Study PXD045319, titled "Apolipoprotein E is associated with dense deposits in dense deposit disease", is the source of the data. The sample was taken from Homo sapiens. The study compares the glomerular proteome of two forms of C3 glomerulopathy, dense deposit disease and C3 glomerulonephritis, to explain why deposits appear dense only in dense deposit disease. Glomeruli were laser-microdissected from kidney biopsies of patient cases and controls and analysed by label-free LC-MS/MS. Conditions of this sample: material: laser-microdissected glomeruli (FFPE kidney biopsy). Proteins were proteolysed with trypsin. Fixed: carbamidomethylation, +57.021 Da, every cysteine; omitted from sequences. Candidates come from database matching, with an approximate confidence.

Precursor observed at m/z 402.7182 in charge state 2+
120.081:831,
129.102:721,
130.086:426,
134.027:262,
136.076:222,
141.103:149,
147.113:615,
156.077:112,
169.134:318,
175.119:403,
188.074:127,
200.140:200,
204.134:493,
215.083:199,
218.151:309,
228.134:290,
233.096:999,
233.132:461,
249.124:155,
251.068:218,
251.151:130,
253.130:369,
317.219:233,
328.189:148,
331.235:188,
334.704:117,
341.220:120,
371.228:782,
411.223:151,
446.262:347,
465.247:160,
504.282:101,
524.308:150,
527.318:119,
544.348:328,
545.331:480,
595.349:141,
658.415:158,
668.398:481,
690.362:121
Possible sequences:
* MENVLAK, probability 95%
Mods: none
Molecular formula: C34H61N9O11S
Monoisotopic mass: 803.4211 Da
Error: +0.9 ppm
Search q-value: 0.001
Source protein: Isoform 5 of Breast cancer anti-estrogen resistance protein 1 (BCAR1, P56945-5)
Residues: 1-7
Order not fixed by the main ion series: M1-E2, N3-V4
Peaks accounted for:
mz,ion
129.102,y1-18
130.086,y1-17
147.113,y1
200.140,y2-18
218.151,y2
233.096,a2
328.189,y6-18^2+
331.235,y3
527.318,y5-17
544.348,y5